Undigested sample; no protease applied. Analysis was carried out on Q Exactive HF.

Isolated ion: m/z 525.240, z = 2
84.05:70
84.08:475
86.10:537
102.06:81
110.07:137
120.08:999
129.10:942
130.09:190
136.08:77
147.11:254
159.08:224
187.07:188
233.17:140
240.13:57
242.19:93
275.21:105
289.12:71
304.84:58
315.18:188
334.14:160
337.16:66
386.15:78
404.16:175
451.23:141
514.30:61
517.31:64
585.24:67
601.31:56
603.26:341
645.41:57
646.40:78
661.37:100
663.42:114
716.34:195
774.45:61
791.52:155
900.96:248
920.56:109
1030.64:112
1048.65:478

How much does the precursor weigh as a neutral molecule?
Neutral mass: 1048.465 Da; formula: (m/z − 1.00728) × 2.

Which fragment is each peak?
404.16 y3+ +HTM[+15.9949], 603.26 y5+ +AQ, 716.34 y6+ +L, 187.07 b2+ +DA, 334.14 b3+ +F, 102.06 y1-CH4SO+, 386.15 y3-H2O+, 585.24 y5-H2O+, 159.08 a2+, 337.16 int AQH, 84.05 Q-NH3 immonium, 86.10 L/I immonium, 110.07 H immonium, 120.08 F immonium

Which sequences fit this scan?
* DAFLAQHTM[+15.9949] (very high, 98%)

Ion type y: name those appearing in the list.
y3, y5 and y6.

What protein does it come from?
V-type proton ATPase 116 kDa subunit a 3 (TCIRG1, Q13488), residues 489 to 497.